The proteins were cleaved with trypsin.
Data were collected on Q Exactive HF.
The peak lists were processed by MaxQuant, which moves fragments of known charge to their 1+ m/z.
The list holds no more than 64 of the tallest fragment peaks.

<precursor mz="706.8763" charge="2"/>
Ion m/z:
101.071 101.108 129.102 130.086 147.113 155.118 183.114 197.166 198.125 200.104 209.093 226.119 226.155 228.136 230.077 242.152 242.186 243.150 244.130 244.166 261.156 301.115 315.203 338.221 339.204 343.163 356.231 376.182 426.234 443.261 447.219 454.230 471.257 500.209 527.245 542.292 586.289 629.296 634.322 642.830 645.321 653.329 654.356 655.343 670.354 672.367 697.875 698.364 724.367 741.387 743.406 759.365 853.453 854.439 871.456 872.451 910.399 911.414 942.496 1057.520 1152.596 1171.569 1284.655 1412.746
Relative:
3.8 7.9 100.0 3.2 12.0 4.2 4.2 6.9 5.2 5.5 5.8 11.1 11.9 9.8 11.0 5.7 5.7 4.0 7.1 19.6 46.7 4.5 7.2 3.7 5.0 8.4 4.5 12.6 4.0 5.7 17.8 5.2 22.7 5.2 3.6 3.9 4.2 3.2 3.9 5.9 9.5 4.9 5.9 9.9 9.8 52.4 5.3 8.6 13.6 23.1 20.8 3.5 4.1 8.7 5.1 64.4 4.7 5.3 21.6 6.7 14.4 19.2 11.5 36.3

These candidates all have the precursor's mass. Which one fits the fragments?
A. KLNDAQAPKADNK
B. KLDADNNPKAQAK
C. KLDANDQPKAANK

A

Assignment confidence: 0.99
Assigned peaks:
* 129.102 = y1-H2O
* 672.367 = y6
* 261.156 = y2
* 1412.746 = precursor
* 741.387 = b7
* 471.257 = b4
* 942.496 = y9
* 743.406 = y7
* 1171.569 = y11
* 447.219 = y4
* 1152.596 = b11
* 724.367 = b7-NH3
* 376.182 = y3
* 147.113 = y1
* 226.155 = PK internal
* 1284.655 = y12
* 230.077 = ND internal
* 655.343 = y6-NH3
* 670.354 = b6
* 228.136 = LN internal
* 854.439 = y8-NH3
* 698.364 = precursor-NH3(2+)
* 343.163 = LND internal
* 101.108 = a1
* 244.130 = y2-NH3
* 1057.520 = y10
* 642.830 = y12(2+)
* 654.356 = y6-H2O
* 242.186 = b2
* 443.261 = a4
* 200.104 = AQ internal
* 697.875 = precursor-H2O(2+)
* 454.230 = b4-NH3
* 871.456 = y8
* 339.204 = b3-NH3
* 653.329 = b6-NH3
* 301.115 = NDA internal
* 356.231 = b3
* 586.289 = y11(2+)
* 853.453 = y8-H2O
* 542.292 = b5
* 634.322 = y12-NH3(2+)
* 101.071 = immonium Q
* 338.221 = b3-H2O
* 130.086 = y1-NH3